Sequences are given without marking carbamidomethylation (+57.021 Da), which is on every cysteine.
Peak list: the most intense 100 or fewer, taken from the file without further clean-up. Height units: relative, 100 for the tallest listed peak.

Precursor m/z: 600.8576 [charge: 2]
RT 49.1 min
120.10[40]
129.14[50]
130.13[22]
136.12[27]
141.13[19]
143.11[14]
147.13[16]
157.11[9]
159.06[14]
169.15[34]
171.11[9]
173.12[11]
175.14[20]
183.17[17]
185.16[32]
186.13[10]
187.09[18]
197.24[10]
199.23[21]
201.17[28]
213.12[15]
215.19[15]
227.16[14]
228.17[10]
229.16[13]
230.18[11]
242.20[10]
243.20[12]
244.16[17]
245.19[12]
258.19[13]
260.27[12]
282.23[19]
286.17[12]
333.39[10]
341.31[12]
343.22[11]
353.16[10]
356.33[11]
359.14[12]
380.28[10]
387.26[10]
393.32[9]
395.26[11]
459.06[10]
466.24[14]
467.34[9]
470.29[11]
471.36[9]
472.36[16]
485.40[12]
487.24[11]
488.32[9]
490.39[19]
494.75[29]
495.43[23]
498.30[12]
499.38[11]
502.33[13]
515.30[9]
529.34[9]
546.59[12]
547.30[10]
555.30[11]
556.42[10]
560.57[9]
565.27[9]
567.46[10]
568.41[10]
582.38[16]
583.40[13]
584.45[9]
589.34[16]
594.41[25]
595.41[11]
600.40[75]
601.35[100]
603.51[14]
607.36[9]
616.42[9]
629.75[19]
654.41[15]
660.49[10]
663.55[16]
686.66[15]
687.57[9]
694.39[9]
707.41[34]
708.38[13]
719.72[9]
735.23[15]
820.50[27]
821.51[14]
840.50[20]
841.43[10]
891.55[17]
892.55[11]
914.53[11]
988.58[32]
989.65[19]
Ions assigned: 175.14: y1 +R, 466.24: y4 +YAG, 594.41: y5 +Q, 707.41: y6 +I, 820.50: y7 +I, 891.55: y8 +A, 988.58: y9 +P, 494.75: y9++, 213.12: b2 +LV, 607.36: b6, 157.11: y1-H2O, 286.17: y3-NH3, 185.16: a2, 282.23: a3, 136.12: imm(Y), 595.41: y5 13C, 708.38: y6 13C, 821.51: y7 13C, 892.55: y8 13C, 989.65: y9 13C
Match: LVPAIIQYAGR
Confidence in the match: 99%
Not ruled out: nothing close
Mods: none
Formula: C56H93N15O14
Precursor mass error: -1.7 ppm
Intensity explained: 24%
Bond coverage: 7 of 10
Protein match: Vacuolar protein sorting-associated protein 45 (A0A913Y575)
Protein's organism: Exaiptasia diaphana
Measured neutral mass: 1199.701 Da
Order not shown by the fragments: L1-V2, Y8-G10

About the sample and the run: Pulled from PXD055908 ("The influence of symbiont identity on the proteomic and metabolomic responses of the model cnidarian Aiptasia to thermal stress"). The specimen is from Exaiptasia diaphana. Conditions of this sample: material: host tissue fraction (symbionts removed). Enzymatic digestion was performed using trypsin. MS2 spectra: HCD, acquired on Orbitrap Fusion Lumos. Expect fragment mass errors of up to 0.5 m/z.